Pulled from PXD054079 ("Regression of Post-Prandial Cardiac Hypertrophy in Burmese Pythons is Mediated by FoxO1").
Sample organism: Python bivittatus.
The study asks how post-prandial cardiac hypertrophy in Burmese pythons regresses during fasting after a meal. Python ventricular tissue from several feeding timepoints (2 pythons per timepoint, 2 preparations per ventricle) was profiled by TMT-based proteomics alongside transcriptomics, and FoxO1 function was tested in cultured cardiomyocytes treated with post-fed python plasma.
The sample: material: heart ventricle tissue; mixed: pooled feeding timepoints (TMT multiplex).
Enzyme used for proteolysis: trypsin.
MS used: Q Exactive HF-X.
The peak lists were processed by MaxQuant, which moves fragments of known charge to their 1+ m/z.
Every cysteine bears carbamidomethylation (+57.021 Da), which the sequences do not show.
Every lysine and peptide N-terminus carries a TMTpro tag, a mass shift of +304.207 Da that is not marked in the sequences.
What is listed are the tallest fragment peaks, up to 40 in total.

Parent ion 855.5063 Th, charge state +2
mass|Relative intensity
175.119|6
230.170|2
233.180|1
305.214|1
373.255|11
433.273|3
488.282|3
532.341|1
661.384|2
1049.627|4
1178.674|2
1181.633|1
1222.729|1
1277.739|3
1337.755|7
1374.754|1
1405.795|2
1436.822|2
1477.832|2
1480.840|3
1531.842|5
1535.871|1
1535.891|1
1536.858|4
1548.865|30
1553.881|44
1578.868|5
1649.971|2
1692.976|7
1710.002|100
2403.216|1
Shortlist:
* QVEKEDVVR [99%]
Mods: only the fixed ones
Molecular formula: C62[13C]14H130N16[15N]4O23
Mass error: +0.7 ppm
Explained intensity: 57%
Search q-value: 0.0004
Source protein: Xin actin-binding repeat-containing protein 1-like (LOC103065898, A0A9F5MTW9)
Taxon: Python bivittatus
Observed mass: 1708.998 Da
Annotated peaks: y1 175.119, whole tag 305.214, y3 373.255, b1 433.273, y4 488.282, b2 532.341, b3 661.384, y6 1049.627, y7 1178.674, b5 1222.729, y8 1277.739, b6 1337.755, b7 1436.822, b8 1535.891, parent 1710.002